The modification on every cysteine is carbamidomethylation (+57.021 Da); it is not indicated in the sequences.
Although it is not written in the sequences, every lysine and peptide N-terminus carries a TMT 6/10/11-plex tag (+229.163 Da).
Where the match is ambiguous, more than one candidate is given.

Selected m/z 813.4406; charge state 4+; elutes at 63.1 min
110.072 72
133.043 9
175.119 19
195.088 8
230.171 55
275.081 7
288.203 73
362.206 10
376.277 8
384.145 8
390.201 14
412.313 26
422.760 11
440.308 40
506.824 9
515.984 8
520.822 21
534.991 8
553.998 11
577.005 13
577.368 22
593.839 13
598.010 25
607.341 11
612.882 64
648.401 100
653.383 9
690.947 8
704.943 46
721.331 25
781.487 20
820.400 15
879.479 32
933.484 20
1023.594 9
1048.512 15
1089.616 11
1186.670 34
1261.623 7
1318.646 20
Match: CPKPVIAAIHGGCIGGGVDLVSACDIR
How sure: confident, 99%
Lower-ranked matches: none
Monoisotopic mass: 3249.7190 Da | Precursor mass error: +4.4 ppm | Bond coverage: 19 of 26 | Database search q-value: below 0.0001 | Protein: Delta(3,5)-Delta(2,4)-dienoyl-CoA isomerase, mitochondrial (Ech1, O35459) | Residues: 158-184 | Observed mass: 3249.733 Da | Residues whose order the peaks leave open: P2-K3, P4-V5, G16-V18, S22-D25
Fragment assignments:
| m/z | ion |
|---|---|
| 110.072 | imm(H) |
| 133.043 | imm(C(cam)) |
| 175.119 | y1 |
| 195.088 | internal-HG |
| 230.171 | cleaved tag |
| 275.081 | internal-GGC |
| 288.203 | y2 |
| 362.206 | a1 |
| 390.201 | b1 |
| 422.760 | b3^2+ |
| 515.984 | b10^3+ |
| 520.822 | b5^2+ |
| 534.991 | b11^3+ |
| 553.998 | b12^3+ |
| 577.368 | b6^2+ |
| 607.341 | b13^3+ |
| 612.882 | b7^2+ |
| 648.401 | b8^2+ |
| 704.943 | b9^2+ |
| 721.331 | y6 |
| 820.400 | y7 |
| 933.484 | y8 |
| 1048.512 | y9 |
| 1261.623 | y12 |
| 1318.646 | y13 |

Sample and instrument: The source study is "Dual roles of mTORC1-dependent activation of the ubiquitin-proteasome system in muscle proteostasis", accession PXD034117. Sample: Mus musculus. Recorded for this sample: material: skeletal muscle. Protease: trypsin. Measurements were performed with Q Exactive HF as the instrument.